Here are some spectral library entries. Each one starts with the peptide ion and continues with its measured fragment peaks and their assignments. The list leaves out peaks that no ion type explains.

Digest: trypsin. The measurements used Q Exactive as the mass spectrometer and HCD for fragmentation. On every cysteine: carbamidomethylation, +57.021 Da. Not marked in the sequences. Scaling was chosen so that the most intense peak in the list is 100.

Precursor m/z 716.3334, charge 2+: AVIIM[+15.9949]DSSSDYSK
129.102[35] "y1-H2O"
130.086[11] "y1-NH3"
136.076[11] "imm(Y)"
143.118[78] "a2"
147.113[19] "y1"
171.113[100] "b2"
185.164[7] "int. VI-CO"
199.180[52] "int. II-CO"
213.160[5] "int. VI"
216.134[4] "y2-H2O"
227.175[21] "int. II"
234.144[23] "y2"
261.126[11] "int. IM[+15.9949]"
263.069[11] "int. M[+15.9949]D"
284.196[73] "b3"
374.210[6] "int. IIM[+15.9949]"
376.153[7] "int. IM[+15.9949]D"
397.207[22] "y3"
397.280[7] "b4"
486.200[6] "y9-CH4SO++"
512.234[8] "y4"
518.200[10] "y9++"
542.742[8] "y10-CH4SO++"
574.741[16] "y10++"
599.266[10] "y5"
686.298[14] "y6"
773.329[26] "y7"
888.356[49] "y8"
971.391[41] "y9-CH4SO"
1035.392[60] "y9"
1084.477[28] "y10-CH4SO"
1148.476[29] "y10"
1197.562[11] "y11-CH4SO"
1261.558[7] "y11"
Confidence: probable, 90%

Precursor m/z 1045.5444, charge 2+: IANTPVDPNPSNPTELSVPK
147.113[6] "y1"
157.134[5] "a2"
169.134[9] "int. PV-CO"
185.129[18] "b2"
188.103[14] "int. NT-CO"
197.128[8] "int. PV"
198.087[6] "int. NT-H2O"
212.103[10] "int. PN"
216.098[23] "int. NT"
226.155[8] "y2-H2O"
244.165[83] "y2"
269.125[6] "int. ANT-H2O"
287.135[9] "int. ANT"
299.136[4] "int. NPS"
299.171[28] "b3"
312.155[62] "int. PVD"
343.234[7] "y3"
372.223[9] "a4"
382.208[10] "b4-H2O"
400.219[39] "b4"
413.203[15] "int. TPVD"
430.267[6] "y4"
441.234[7] "int. PTEL"
510.229[7] "int. PNPSN"
523.251[13] "int. PVDPN"
543.349[10] "y5"
578.329[6] "b6-H2O"
579.314[7] "b6-NH3"
627.336[5] "int. PTELSV"
690.361[7] "y13++"
693.357[15] "b7-H2O"
711.370[10] "b7"
739.363[8] "y14-NH3++"
845.936[20] "y16++"
870.493[38] "y8"
905.440[5] "b9-NH3"
922.460[6] "b9"
984.533[5] "y9"
1168.621[49] "y11"
1220.591[5] "b12"
1282.667[8] "y12"
1361.706[5] "y13-H2O"
1379.718[100] "y13"
1494.744[22] "y14"
1690.864[35] "y16"
1691.869[41] "y16 isotope"
Confidence: confident, 99%

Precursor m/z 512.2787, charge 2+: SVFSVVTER
72.081[21] "imm(V)"
84.045[1] "imm(E-H2O)"
102.055[1] "imm(E)"
112.087[1] "imm(R-NH3)"
120.081[55] "imm(F)"
158.093[1] "y1-NH3"
159.113[100] "a2"
171.149[2] "int. VV-CO"
175.119[16] "y1"
187.108[38] "b2"
199.144[1] "int. VV"
207.113[8] "int. FS-CO"
217.097[3] "int. FS-H2O"
231.097[2] "int. TE"
235.108[7] "int. FS"
287.135[2] "y2-NH3"
302.177[1] "y5++"
304.161[2] "y2"
316.165[6] "b3-H2O"
334.176[5] "b3"
388.183[3] "y3-NH3"
403.198[4] "b4-H2O"
405.209[10] "y3"
410.222[1] "y7-H2O++"
487.252[1] "y4-NH3"
504.277[23] "y4"
603.346[15] "y5"
672.367[1] "y6-H2O"
690.378[30] "y6"
819.437[2] "y7-H2O"
837.446[38] "y7"
Confidence: confident, 99%